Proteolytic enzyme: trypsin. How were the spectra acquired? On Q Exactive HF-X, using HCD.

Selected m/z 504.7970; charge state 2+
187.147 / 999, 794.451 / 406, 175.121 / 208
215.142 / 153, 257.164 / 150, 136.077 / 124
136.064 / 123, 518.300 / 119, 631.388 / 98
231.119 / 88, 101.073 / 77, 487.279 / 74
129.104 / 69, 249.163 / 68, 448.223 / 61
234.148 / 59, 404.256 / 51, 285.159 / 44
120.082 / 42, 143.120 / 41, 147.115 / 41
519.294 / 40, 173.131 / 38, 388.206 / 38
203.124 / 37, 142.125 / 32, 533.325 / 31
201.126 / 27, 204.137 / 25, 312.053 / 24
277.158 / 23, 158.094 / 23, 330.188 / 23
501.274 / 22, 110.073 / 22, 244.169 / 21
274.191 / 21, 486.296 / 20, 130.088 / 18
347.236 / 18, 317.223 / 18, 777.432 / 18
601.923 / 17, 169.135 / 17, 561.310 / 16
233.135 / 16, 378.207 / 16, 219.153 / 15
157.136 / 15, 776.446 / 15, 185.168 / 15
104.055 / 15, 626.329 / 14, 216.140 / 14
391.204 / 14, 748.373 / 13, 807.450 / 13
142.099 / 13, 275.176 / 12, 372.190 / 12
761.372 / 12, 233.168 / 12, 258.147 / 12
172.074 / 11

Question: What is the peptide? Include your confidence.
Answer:
1. TIYINGLSK | confident

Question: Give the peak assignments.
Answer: 129.104 -> y1-H2O+, 130.088 -> y1-NH3+, 136.077 -> immonium Y, 147.115 -> y1+, 172.074 -> internal NG, 173.131 -> internal LS-CO, 187.147 -> a2+, 201.126 -> internal LS, 215.142 -> b2+, 216.140 -> y2-H2O+, 234.148 -> y2+, 249.163 -> internal IY-CO, 258.147 -> internal GLS, 277.158 -> internal IY, 285.159 -> internal ING, 347.236 -> y3+, 372.190 -> internal NGLS, 378.207 -> b3+, 391.204 -> internal YIN, 404.256 -> y4+, 448.223 -> internal YING, 501.274 -> y5-NH3+, 518.300 -> y5+, 631.388 -> y6+, 776.446 -> y7-H2O+, 777.432 -> y7-NH3+, 794.451 -> y7+

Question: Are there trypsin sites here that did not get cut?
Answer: None.